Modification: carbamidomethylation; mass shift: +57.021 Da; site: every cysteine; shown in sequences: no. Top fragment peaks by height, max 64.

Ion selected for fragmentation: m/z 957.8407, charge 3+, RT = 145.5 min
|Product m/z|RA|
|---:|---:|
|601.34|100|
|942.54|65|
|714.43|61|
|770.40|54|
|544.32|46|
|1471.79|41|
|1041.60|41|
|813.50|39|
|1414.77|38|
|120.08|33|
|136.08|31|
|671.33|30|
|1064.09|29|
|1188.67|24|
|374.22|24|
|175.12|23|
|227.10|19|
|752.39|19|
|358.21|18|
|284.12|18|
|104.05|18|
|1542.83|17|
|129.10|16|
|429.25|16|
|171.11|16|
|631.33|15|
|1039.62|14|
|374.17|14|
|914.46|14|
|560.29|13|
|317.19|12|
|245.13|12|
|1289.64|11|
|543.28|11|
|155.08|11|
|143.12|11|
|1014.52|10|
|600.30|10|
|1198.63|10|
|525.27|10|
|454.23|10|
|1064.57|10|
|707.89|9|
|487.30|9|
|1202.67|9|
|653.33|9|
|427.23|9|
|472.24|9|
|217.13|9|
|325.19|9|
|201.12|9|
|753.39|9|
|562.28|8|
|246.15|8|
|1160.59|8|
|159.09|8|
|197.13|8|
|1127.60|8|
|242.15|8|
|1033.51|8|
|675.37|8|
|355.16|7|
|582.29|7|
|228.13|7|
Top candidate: AVATEAQVPFLAMAGPEFVEVIGGLGAAR 0.99
Elemental formula: C130H207N33O38S; Mass error: +0.1 ppm; Intensity explained: 82%; Cleavages seen: 24 of 28; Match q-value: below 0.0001; Protein match: Mitochondrial inner membrane m-AAA protease component paraplegin (Spg7, Q3ULF4); Neutral mass: 2870.500 Da; Order taken from the database: A1-V2, T4-E5, P9-F10, P16-E17
Fragment matches:
175.12,y1
246.15,y2
317.19,y3
374.22,y4
487.30,y5
544.32,y6
601.34,y7
714.43,y8
813.50,y9
942.54,y10
1041.60,y11
1188.67,y12
1414.77,y14
707.89,y14^2+
1471.79,y15
1542.83,y16
171.11,b2
242.15,b3
472.24,b5
543.28,b6
671.33,b7
770.40,b8
1014.52,b10
1127.60,b11
1198.63,b12
325.19,b4-H2O
454.23,b5-H2O
525.27,b6-H2O
653.33,b7-H2O
752.39,b8-H2O
753.39,b8-NH3
143.12,a2
155.08,internal-GP
197.13,internal-VP
217.13,internal-PF-CO
227.10,internal-PE
228.13,internal-QV
245.13,internal-PF
284.12,internal-GPE
355.16,internal-AGPE
358.21,internal-PFL
374.17,internal-PEF
429.25,internal-PFLA
631.33,internal-PFLAMA
104.05,immonium M
120.08,immonium F

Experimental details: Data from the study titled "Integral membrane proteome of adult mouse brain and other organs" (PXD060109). The sample was obtained from Mus musculus. Conditions of this sample: genotype: wild type; material: kidney; extract: integral membrane fraction (carbonate-extracted); time: adult. Proteolysis was carried out with trypsin.